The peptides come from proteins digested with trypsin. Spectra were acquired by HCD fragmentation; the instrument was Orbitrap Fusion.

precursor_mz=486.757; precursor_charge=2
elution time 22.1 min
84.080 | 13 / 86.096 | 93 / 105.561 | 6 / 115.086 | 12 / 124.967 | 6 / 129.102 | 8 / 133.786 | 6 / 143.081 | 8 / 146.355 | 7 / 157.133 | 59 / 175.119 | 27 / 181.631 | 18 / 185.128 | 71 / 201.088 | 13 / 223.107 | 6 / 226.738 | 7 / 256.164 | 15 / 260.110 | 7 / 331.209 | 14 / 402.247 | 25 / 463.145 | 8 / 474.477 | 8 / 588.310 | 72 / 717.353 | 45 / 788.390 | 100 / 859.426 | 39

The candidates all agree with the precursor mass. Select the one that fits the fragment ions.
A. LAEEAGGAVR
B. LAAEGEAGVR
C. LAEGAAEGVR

Choice B, LAAEGEAGVR.

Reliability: secure
Fragment ions: 86.096 L/I immonium; 115.086 int AA-CO; 143.081 int AA; 157.133 a2; 175.119 y1; 185.128 b2; 201.088 int AE; 256.164 b3; 331.209 y3; 402.247 y4; 588.310 y6; 717.353 y7; 788.390 y8; 859.426 y9